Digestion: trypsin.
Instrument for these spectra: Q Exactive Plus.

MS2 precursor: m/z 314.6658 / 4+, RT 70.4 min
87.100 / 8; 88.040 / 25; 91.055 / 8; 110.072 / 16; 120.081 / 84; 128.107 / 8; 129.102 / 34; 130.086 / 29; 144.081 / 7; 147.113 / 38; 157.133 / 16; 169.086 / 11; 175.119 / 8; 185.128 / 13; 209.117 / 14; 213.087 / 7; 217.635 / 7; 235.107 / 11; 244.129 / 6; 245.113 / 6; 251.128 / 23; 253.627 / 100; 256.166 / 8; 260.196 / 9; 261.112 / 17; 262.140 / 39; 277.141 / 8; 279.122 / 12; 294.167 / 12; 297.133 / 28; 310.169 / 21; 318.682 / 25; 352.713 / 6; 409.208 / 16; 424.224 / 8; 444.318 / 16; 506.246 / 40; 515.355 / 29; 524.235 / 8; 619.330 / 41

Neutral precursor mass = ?
1254.634 Da; that is (m/z − 1.00728) times 4.

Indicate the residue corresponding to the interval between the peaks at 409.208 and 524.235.
The two peaks differ by 115.027; this matches aspartate (D), residue mass 115.027.

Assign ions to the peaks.
b4++ at 253.627, imm. F at 120.081, b5 at 619.330, b4 at 506.246, y2 at 262.140, y1 at 147.113, y1-H2O at 129.102, y1-NH3 at 130.086, imm. D at 88.040, b5++ at 310.169, imm. H at 110.072, y3 at 409.208, b2 at 294.167, y4 at 524.235, b7++ at 424.224, b2-NH3 at 277.141, int PD at 213.087, y2-H2O at 244.129, y2-NH3 at 245.113

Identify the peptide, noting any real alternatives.
HRPDLIDFDK, probability 99%

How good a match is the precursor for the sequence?
m/z calculated: 314.6662. Resulting error: -1.3 ppm.

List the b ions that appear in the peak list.
b2, b4, b5 and b7.

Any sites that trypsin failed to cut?
None were missed.

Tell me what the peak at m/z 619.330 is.
The signal at m/z 619.330 corresponds to b5, namely the first 5 residues (HRPDL), charge 1+.